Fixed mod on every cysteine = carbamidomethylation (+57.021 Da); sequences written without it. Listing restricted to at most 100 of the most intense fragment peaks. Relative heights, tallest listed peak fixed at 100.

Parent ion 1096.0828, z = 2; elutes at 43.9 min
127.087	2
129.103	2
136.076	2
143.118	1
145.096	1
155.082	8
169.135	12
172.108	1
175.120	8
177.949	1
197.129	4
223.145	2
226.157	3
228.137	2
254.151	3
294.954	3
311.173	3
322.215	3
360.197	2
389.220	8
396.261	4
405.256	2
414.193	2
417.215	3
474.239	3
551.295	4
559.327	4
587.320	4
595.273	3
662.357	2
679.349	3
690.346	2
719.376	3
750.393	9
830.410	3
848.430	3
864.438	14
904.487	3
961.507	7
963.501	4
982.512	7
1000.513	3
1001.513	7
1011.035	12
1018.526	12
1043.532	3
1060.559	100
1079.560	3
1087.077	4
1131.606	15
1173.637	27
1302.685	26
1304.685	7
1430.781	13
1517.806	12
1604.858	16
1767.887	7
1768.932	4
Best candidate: ISN[+0.9840]ARAFKELPVNAQNYVR
How sure: 99%
Formula: C97H155N29O29 | Precursor mass error: -1.6 ppm | Backbone bonds with an ion: 10 of 18 | Precursor neutral mass: 2190.151 Da | Residues whose order the peaks leave open: I1-F7, N16-V18
Identified fragments: y1 175.120, y4 551.295, y5 679.349, y6 750.393, y7 864.438, y8 963.501, y9 1060.559, y10 1173.637, y10++ 587.320, y11 1302.685, y12 1430.781, b9 1018.526, b10 1131.606, y9-NH3 1043.532, b9-H2O 1000.513, b9-NH3 1001.513, prec-H2O++ 1087.077, internal PV-CO 169.135, internal PV 197.129, internal PVN 311.173, Imm-Y 136.076

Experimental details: The specimen is from Homo sapiens. Fragmentation | HCD.